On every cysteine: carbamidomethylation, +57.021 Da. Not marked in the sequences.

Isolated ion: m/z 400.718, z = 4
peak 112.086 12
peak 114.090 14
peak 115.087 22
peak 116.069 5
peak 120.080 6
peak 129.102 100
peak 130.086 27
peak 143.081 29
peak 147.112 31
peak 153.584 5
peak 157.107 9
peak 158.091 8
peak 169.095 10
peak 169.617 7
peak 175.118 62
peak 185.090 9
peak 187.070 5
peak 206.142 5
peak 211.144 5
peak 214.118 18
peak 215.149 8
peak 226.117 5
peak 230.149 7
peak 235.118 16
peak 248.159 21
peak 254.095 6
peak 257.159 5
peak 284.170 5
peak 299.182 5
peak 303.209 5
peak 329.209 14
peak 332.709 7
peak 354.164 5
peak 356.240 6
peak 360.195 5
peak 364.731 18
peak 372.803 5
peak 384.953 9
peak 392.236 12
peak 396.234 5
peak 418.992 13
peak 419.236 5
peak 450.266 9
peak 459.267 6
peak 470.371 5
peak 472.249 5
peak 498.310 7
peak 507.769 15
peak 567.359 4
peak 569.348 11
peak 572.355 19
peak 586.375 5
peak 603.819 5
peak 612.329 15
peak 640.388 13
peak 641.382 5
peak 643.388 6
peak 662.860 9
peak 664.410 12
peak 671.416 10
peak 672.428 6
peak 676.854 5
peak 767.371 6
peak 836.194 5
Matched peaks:
y(1) +K 147.112
y(2) +T 248.159
y(9) 2+ 472.249
y(10) 2+ +A 507.769
b(3) +RKA 356.240
b(12) 2+ 612.329
b(13) 2+ +E 676.854
y(1)-H2O 129.102
y(1)-NH3 130.086
y(2)-H2O 230.149
y(2)-NH3 2+ 116.069
b(3)-H2O 2+ 169.617
b(12)-NH3 2+ 603.819
imm R-NH3 112.086
Possible peptides:
* RKATEAARPQGGETK	probable
Modified residues: none
Chemical formula: C65H114N24O23
Bonds covered: 6 of 14
Source protein: Uncharacterized protein (NITMOv2_1149, A0A0K2G9G4)
Residues: 101-115

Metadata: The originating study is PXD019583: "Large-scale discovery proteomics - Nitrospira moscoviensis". The sample was sourced from Nitrospira moscoviensis. Recorded for this sample: run type: fraction series; strain: M-1; genome: NZ_CP011801.1; material: cells; medium: NOB mineral salts medium with nitrite; setting: membrane bioreactor, steady state; extract: soluble protein fraction, high pH reversed-phase fractionated; fraction: high pH fraction 3. The digest was prepared with trypsin. Instrument of acquisition: Q Exactive.